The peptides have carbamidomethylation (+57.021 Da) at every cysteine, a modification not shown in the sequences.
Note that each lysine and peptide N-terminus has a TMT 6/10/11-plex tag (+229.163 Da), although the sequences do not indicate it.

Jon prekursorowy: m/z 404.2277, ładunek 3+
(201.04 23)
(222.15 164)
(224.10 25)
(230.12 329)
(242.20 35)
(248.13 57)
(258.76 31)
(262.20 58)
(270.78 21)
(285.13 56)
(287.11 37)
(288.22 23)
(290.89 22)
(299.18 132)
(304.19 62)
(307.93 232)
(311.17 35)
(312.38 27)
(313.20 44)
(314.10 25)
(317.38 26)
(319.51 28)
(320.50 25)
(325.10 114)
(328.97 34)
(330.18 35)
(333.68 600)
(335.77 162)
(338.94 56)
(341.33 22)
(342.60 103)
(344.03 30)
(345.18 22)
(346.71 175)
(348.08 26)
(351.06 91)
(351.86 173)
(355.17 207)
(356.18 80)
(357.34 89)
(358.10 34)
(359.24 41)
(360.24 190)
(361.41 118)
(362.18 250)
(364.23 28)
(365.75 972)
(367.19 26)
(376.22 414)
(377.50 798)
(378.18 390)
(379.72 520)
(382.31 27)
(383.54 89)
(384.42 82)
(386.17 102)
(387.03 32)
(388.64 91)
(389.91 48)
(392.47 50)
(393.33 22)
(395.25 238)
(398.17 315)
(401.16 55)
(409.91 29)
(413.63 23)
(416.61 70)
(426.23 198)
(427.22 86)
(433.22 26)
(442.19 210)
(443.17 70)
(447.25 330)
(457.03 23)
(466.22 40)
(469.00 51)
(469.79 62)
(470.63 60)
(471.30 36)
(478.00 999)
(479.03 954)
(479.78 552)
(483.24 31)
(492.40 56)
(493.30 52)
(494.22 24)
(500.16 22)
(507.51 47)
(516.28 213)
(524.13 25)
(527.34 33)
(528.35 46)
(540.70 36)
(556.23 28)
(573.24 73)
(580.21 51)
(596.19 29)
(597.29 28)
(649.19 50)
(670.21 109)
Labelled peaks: 376.22 (y1 +K), 447.25 (y2 +A), 307.93 (y3^2+ +S[+79.9663]), 222.15 (b2^2+ +GR), 299.18 (b4^2+ +PG), 516.28 (y3-H3PO4), 426.23 (b2-NH3), 333.68 (b5-H3PO4^2+)
Possible peptides:
- GRPGS[+79.9663]AK | high, 98%
Modifications: phosphorylation on S5 | Monoisotopic mass: 1209.6637 Da | Protein match: Telomerase-binding protein EST1A (SMG6, Q86US8) | Species: Homo sapiens | Precursor neutral mass: 1209.661 Da | Residues whose order the peaks leave open: G1-R2, P3-G4

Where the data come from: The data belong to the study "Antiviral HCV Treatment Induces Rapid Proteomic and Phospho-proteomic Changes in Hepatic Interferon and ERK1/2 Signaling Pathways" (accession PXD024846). Material from Homo sapiens was analysed. The experiment used Orbitrap Fusion as its mass spectrometer. Fragment tolerance: 0.5 m/z.